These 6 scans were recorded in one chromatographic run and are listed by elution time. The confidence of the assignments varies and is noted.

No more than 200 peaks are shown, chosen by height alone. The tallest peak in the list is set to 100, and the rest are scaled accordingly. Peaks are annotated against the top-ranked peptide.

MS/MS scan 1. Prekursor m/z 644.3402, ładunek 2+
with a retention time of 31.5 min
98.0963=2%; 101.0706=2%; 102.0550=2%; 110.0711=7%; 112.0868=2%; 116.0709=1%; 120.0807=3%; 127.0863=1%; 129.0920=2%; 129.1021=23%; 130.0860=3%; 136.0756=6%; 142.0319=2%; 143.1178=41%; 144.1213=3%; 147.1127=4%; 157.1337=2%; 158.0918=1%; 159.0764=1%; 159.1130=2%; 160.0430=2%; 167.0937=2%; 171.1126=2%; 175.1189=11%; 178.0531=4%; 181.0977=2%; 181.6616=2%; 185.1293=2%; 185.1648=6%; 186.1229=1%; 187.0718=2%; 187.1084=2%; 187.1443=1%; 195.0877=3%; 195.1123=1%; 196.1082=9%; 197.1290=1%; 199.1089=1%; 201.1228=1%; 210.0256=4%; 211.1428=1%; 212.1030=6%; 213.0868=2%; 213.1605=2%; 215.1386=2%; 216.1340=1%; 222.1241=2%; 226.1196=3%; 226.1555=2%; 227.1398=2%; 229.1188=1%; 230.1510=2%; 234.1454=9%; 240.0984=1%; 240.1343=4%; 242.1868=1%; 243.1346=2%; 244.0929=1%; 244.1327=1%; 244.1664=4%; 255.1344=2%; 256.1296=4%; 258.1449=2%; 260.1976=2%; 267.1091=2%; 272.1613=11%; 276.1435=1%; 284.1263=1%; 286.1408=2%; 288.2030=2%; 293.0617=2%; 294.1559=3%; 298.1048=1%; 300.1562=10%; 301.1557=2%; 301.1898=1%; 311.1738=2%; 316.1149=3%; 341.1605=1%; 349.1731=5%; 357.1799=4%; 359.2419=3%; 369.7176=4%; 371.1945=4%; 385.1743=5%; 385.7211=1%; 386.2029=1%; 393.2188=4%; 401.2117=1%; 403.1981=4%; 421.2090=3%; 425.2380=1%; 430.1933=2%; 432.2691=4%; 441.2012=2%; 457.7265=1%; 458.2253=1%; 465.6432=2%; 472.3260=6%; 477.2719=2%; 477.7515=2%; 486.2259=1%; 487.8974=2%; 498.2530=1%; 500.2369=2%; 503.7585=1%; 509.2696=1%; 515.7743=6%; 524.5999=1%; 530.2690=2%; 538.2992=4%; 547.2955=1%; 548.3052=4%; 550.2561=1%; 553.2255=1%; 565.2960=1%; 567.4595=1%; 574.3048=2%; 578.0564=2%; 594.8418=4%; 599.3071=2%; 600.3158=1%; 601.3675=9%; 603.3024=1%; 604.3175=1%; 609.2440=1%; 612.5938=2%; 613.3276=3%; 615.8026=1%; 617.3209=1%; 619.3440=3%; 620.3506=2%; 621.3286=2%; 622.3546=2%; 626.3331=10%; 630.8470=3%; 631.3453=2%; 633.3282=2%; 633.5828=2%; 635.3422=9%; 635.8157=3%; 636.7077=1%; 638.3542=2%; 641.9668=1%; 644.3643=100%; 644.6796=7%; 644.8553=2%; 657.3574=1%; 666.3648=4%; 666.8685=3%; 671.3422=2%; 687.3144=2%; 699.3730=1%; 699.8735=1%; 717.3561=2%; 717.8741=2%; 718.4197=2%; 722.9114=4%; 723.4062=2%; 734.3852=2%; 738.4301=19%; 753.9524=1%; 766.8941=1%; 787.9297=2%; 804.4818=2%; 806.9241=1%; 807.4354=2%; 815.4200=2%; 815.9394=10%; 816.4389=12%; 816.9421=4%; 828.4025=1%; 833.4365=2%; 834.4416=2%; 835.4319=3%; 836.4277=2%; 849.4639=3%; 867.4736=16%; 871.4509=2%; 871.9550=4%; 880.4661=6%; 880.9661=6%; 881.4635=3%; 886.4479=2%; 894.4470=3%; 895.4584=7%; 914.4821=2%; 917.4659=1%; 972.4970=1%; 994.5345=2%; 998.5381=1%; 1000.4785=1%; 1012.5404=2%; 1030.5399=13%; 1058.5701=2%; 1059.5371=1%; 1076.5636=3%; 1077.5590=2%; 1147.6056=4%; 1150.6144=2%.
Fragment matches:
y1 +R	175.1189
y2 +L	288.2030
y3 +A	359.2419
y4 +L	472.3260
y5 +E	601.3675
y5 2+	301.1898
y6 +H	738.4301
y6 2+	369.7176
y7 +E	867.4736
y8 +Y	1030.5399
y8 2+	515.7743
b2 +(+27.99)-TK	258.1449
b3 +Y	421.2090
b4 +E	550.2561
b5 +H	687.3144
b8 +ELA	1000.4785
y1-NH3	158.0918
y7-H2O	849.4639
y7-H2O 2+	425.2380
y8-H2O	1012.5404
b2-H2O	240.1343
b3-H2O	403.1981
a1	102.0550
a2	230.1510
a3	393.2188
parent-H2O 2+	635.3422
imm(H)	110.0711
imm(R-NH3)	112.0868
imm(Y)	136.0756
Putative peptide: (+27.99)-TKYEHELALR, probability 85%
Modified residues: formylation on the N-terminus
Residues the ladder does not order: T1-K2

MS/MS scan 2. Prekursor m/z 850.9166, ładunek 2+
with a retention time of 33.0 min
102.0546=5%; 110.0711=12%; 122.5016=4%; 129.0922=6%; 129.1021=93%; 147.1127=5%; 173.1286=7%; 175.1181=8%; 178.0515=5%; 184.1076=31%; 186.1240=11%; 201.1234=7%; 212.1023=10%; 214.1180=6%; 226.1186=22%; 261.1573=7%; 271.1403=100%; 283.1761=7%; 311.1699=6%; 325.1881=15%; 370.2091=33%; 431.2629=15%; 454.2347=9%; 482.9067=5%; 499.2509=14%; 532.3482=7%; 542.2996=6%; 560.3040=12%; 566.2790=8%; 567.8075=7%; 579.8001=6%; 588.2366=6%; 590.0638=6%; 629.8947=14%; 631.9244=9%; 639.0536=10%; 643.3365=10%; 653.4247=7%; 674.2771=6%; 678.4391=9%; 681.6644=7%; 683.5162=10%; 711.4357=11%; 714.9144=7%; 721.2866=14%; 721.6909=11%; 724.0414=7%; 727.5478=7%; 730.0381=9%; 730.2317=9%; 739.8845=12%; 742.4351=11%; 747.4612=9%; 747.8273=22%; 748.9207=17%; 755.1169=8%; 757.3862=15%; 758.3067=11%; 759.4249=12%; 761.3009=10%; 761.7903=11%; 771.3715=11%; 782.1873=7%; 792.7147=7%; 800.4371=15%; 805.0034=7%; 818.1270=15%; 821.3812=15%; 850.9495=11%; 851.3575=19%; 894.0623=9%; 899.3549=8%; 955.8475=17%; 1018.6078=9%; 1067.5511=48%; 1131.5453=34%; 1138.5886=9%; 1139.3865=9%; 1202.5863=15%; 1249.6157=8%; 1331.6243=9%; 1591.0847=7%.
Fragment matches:
y1 +K	147.1127
y3 +GG	261.1573
y5 +GL	431.2629
y6 +E	560.3040
y8 +NM(+15.99)	821.3812
y11 +PNV	1131.5453
y11 2+	566.2790
y12 +A	1202.5863
y13 +E	1331.6243
b2 +(+57.02)-VN	271.1403
b3 +V	370.2091
b4 +E	499.2509
y2-H2O	186.1240
y6-H2O	542.2996
y7-CH4SO	643.3365
y8-CH4SO	757.3862
y11-CH4SO	1067.5511
y12-CH4SO	1138.5886
a1	129.1021
internal PNV	311.1699
imm(E)	102.0546
Putative peptide: (+57.02)-VNVEAPNVNM(+15.99)EGLGGK, probability 70%

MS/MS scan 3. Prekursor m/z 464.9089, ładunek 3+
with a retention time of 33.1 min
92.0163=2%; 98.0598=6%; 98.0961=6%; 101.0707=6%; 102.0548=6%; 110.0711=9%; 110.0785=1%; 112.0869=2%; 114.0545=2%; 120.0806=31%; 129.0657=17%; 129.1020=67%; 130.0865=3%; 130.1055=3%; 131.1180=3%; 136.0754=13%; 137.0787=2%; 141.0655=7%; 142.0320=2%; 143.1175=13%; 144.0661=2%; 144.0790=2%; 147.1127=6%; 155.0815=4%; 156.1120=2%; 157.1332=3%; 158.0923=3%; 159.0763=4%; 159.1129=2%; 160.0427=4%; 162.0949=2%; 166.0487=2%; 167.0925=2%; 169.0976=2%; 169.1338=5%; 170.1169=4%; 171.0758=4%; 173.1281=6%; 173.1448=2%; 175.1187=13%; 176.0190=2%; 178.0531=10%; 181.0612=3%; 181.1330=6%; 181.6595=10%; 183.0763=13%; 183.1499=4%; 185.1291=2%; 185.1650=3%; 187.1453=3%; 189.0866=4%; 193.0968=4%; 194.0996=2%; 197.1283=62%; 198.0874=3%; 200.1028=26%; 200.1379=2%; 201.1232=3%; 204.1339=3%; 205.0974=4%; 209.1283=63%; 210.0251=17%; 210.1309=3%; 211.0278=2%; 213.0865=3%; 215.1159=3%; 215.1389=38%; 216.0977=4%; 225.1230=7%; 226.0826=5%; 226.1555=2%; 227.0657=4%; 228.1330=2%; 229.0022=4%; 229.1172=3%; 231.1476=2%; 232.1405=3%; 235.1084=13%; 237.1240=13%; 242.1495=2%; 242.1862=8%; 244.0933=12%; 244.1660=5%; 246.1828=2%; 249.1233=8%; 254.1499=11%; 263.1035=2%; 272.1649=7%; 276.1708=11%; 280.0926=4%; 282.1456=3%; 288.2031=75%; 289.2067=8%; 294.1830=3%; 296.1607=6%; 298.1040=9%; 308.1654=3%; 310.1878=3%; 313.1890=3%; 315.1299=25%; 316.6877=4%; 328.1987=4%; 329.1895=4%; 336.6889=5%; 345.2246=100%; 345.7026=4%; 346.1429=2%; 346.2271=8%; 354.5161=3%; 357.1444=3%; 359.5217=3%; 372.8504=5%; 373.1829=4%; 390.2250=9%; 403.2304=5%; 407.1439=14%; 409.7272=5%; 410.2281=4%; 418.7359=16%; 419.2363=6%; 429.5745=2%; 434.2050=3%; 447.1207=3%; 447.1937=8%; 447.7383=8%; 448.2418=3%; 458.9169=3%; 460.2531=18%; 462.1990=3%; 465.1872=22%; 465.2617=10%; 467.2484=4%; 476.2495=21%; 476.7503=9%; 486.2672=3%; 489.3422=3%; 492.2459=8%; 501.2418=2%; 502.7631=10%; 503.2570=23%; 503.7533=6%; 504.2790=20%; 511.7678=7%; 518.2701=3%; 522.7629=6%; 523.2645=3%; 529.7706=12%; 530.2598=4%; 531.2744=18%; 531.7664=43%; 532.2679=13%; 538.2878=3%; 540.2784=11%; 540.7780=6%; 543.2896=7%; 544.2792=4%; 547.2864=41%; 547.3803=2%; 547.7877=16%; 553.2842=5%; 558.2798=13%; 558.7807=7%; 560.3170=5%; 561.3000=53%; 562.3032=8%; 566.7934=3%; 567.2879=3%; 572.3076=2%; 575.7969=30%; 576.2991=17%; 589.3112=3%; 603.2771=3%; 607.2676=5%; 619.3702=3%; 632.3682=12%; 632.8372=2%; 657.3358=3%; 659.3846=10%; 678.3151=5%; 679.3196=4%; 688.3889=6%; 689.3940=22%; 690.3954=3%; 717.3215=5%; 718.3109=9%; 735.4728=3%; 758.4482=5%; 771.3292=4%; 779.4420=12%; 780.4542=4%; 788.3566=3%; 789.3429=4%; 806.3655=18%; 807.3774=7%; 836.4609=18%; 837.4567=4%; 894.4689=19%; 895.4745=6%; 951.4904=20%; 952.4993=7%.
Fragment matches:
y1 +R	175.1187
y2 +L	288.2031
y3 +D(+57.02)	460.2531
y4 +T	561.3000
y5 +K	689.3940
y6 +F	836.4609
y6 2+	418.7359
y7 +D	951.4904
y7 2+	476.2495
y8 2+ +Q	540.2784
y9 2+ +A	575.7969
y1-NH3	158.0923
y4-H2O	543.2896
y5-NH3 2+	336.6889
y6-H2O 2+	409.7272
y7-H2O 2+	467.2484
y8-H2O 2+	531.2744
y8-NH3 2+	531.7664
y9-H2O 2+	566.7934
y9-NH3 2+	567.2879
b2-H2O	225.1230
b3-H2O	296.1607
a1	102.0548
a2	215.1389
internal IAQ	313.1890
internal AQD	315.1299
internal AQDF	462.1990
internal DFKT	492.2459
imm(Q)	101.0707
imm(R-NH3)	112.0869
imm(F)	120.0806
y2 iso1	289.2067
y6-H2O 2+ iso1	410.2281
y6 2+ iso1	419.2363
y7 2+ iso1	476.7503
y8-NH3 2+ iso1	532.2679
y8 2+ iso1	540.7780
y4 iso1	562.3032
y9 2+ iso1	576.2991
y5 iso1	690.3954
y6 iso1	837.4567
y7 iso1	952.4993
Putative peptide: EIAQDFKTD(+57.02)LR, probability 55%

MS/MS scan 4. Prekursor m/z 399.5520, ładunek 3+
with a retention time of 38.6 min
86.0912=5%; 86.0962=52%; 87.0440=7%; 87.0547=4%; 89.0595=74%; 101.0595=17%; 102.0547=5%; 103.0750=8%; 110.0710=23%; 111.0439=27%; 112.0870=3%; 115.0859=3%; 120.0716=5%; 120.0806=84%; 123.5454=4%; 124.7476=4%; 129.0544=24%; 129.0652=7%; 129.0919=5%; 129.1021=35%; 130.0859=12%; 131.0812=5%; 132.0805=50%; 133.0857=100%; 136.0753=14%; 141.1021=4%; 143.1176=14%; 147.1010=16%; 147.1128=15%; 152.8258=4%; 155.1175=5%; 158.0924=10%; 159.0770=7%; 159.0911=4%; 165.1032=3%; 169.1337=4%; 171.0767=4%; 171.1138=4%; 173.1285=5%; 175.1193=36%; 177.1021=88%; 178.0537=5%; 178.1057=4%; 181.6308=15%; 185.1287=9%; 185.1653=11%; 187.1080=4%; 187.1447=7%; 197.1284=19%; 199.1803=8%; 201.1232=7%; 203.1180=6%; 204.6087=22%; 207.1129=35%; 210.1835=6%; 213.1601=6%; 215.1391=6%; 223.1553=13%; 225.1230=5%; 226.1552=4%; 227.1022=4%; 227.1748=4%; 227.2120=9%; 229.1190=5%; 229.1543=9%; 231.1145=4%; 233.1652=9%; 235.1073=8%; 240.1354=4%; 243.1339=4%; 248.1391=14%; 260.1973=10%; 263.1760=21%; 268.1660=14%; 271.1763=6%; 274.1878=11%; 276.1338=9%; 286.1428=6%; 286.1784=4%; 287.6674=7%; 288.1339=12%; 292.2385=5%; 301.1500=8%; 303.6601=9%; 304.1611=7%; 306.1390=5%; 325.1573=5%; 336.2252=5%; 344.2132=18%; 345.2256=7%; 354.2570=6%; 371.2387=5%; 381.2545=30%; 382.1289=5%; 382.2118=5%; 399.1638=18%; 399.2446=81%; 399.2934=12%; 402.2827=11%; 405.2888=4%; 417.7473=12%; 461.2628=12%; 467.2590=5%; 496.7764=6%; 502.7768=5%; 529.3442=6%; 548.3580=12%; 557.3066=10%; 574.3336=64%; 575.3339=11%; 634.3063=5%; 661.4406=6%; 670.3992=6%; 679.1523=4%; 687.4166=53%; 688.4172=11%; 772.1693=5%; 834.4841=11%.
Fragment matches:
y1 +R	175.1193
y3 +VK	402.2827
y4 +D(+57.02)	574.3336
y4 2+	287.6674
y5 +I	687.4166
y5 2+	344.2132
y6 +F	834.4841
y6 2+	417.7473
b2 +FS	235.1073
y1-NH3	158.0924
y4-NH3	557.3066
y5-NH3	670.3992
a2	207.1129
imm(L/I)	86.0962
imm(R-NH3)	112.0870
imm(F)	120.0806
y4 iso1	575.3339
y5 iso1	688.4172
Putative peptide: FSQFID(+57.02)VKR, probability 70%

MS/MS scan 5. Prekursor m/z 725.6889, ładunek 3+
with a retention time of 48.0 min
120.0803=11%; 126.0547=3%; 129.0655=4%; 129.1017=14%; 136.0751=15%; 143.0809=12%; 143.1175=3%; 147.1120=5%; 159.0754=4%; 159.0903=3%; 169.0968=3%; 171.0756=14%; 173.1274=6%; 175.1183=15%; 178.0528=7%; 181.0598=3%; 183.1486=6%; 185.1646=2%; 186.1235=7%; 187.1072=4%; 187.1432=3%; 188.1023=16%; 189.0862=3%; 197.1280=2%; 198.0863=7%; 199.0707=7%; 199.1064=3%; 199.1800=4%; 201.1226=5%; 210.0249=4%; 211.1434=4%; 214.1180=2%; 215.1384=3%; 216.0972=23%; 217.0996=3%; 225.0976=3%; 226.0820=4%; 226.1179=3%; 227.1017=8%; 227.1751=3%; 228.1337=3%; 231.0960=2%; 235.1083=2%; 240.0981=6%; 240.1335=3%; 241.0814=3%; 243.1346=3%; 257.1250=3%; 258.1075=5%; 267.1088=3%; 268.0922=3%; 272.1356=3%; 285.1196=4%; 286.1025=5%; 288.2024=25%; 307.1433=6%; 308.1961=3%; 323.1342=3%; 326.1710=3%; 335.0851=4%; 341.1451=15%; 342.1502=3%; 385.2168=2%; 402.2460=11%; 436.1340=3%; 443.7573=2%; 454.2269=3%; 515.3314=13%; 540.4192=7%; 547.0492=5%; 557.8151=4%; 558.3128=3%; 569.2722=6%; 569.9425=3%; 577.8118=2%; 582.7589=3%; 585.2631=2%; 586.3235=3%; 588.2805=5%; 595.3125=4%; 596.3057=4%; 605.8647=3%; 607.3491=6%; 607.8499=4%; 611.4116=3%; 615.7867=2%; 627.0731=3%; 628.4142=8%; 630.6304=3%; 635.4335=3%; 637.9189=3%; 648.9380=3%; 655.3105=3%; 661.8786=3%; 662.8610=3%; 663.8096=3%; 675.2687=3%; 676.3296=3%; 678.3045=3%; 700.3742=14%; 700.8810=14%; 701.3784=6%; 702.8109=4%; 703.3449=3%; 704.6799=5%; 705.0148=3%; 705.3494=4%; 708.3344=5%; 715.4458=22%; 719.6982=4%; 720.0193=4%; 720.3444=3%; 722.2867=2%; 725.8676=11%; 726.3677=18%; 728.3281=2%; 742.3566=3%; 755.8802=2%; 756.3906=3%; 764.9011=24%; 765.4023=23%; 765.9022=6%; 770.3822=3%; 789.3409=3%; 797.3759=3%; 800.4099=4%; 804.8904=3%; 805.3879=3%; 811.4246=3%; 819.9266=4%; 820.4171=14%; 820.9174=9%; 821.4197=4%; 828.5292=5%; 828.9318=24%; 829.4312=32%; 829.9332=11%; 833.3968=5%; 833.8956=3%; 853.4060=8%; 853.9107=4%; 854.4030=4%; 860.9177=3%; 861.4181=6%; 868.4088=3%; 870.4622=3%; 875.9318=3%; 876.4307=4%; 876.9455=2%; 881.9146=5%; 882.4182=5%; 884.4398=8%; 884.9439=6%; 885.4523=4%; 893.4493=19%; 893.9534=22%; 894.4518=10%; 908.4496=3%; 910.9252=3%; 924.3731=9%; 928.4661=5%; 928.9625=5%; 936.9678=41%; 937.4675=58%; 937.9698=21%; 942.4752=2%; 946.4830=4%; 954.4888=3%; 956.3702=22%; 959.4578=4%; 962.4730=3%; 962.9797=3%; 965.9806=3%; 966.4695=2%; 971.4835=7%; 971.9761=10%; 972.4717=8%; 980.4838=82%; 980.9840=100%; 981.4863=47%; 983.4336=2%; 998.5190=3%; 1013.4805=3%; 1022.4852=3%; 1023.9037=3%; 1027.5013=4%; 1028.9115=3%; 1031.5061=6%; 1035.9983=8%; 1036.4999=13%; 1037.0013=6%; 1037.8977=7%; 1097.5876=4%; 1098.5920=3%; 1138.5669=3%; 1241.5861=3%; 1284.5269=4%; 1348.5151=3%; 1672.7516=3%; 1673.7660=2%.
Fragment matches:
y1 +R	175.1183
y2 +I	288.2024
y7 2+	443.7573
y9 2+ +VE	557.8151
y10 2+ +V	607.3491
y11 2+ +E(+57.02)	700.3742
y12 2+ +E	764.9011
y13 2+ +Q	828.9318
y14 2+ +E	893.4493
y15 2+ +S	936.9678
y16 2+ +S	980.4838
b2 +NT	216.0972
y8-NH3	998.5190
y9-NH3	1097.5876
y12-NH3 2+	756.3906
y13-H2O 2+	819.9266
y13-NH3 2+	820.4171
y14-H2O 2+	884.4398
y15-NH3 2+	928.4661
y16-H2O 2+	971.4835
y16-NH3 2+	971.9761
y17-NH3 2+	1022.4852
b2-H2O	198.0863
b2-NH3	199.0707
b3-H2O	285.1196
b3-NH3	286.1025
a2	188.1023
parent-NH3 3+	720.0193
internal TS-H2O	171.0756
internal TS	189.0862
internal EI-CO	215.1384
internal EQ-H2O	240.0981
internal EI	243.1346
internal EQ	258.1075
b2 iso1	217.0996
y9 2+ iso1	558.3128
y10 2+ iso1	607.8499
y11 2+ iso1	700.8810
y11 2+ iso2	701.3784
y12 2+ iso1	765.4023
y12 2+ iso2	765.9022
y13-NH3 2+ iso1	820.9174
y13-NH3 2+ iso2	821.4197
y13 2+ iso1	829.4312
y13 2+ iso2	829.9332
y14-H2O 2+ iso1	884.9439
y14-H2O 2+ iso2	885.4523
y14 2+ iso1	893.9534
y14 2+ iso2	894.4518
y15-NH3 2+ iso1	928.9625
y15 2+ iso1	937.4675
y15 2+ iso2	937.9698
y16-NH3 2+ iso1	972.4717
y16 2+ iso1	980.9840
y16 2+ iso2	981.4863
y9-NH3 iso1	1098.5920
Putative peptide: NTSSEQEE(+57.02)VVEALREEIR, probability 65%; or NTSSEQE(+57.02)EVVEALREEIR, probability 10%
The doubt is over which residue is modified.

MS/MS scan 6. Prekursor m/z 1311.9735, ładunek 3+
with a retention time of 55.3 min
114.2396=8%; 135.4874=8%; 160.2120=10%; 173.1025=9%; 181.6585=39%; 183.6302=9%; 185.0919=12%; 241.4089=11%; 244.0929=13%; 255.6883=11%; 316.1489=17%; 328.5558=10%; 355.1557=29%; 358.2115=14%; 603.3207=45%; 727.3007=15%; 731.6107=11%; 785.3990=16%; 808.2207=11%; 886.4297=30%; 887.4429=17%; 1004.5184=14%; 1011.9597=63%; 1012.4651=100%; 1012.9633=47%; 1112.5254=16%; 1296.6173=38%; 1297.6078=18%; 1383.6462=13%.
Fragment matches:
y7	603.3207
y10 +PAD	886.4297
y12 +PE	1112.5254
y14 +PS	1296.6173
y15 +S	1383.6462
y21 2+	1011.9597
b3 +SVE	316.1489
b7	785.3990
internal SP	185.0919
internal DQ	244.0929
internal PLF	358.2115
y21 2+ iso1	1012.4651
y21 2+ iso2	1012.9633
Putative peptide: SVELDQLPEQPLFLAAASPPC(+57.02)PSTSPSPEPADAAAGASR as its M+2 isotope, probability 60%

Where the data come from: Species of origin: Mus musculus. Experimental condition: material: keratinocytes; genotype: Cre-inducible TurboID-MAP3K1 transgenic. The digesting enzyme was trypsin. Fragmentation: HCD; instrument: Orbitrap Eclipse.